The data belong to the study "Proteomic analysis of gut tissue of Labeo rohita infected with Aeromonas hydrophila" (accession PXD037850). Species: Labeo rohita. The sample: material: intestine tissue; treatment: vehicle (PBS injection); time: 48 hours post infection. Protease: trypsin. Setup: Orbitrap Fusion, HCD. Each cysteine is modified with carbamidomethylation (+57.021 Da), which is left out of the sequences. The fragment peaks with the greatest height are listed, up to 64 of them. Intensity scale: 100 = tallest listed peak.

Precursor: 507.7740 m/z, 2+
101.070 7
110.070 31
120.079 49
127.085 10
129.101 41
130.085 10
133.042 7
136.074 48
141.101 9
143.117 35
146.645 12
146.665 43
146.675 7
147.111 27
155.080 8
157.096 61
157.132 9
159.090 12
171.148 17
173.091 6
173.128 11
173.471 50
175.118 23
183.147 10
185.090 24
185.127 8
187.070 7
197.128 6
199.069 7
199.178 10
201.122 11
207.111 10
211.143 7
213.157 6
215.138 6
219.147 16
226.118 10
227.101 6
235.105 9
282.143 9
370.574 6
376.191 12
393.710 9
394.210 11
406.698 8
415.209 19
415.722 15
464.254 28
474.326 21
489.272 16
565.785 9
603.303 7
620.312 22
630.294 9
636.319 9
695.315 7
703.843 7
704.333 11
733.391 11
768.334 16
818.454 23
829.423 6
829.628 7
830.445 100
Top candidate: SPPLMISGGR [very strong]
PTMs: none | Theoretical neutral mass: 1013.5328 Da | Precursor neutral mass: 1013.533 Da | Order not fixed by the main ion series: S7-G9
What each peak is:
157.096 → a2
175.118 → y1
185.090 → b2
282.143 → b3
376.191 → y4
415.722 → y8^2+
464.254 → y9^2+
489.272 → y5
620.312 → y6
733.391 → y7
830.445 → y8